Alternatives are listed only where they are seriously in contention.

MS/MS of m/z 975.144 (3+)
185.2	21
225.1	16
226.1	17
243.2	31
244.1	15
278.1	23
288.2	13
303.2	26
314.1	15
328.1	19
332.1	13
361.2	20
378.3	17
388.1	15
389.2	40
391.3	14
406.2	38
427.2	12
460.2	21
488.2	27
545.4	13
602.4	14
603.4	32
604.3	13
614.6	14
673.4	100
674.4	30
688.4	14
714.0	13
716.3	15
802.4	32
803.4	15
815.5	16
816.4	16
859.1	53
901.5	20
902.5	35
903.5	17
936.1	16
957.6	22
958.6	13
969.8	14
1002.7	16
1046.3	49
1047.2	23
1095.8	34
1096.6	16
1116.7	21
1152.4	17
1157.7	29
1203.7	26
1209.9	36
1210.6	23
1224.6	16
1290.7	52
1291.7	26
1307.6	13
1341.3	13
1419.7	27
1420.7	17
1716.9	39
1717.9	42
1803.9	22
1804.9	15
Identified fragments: nothing assigned
Top candidate: unassigned
Neutral mass: 2922.410 Da

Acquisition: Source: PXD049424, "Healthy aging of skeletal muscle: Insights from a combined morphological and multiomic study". Source species: Homo sapiens. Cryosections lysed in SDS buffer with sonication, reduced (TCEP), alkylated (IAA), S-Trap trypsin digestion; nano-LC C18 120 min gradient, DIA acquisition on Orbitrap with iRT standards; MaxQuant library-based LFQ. Sample conditions: material: skeletal muscle biopsy; clinical group: healthy (no neuromuscular disorder); extract: whole tissue protein lysate, tryptic digest. Digestion: trypsin. Mass spectrometer Orbitrap Fusion Lumos, fragmentation HCD. Fragment tolerance: 0.5 m/z.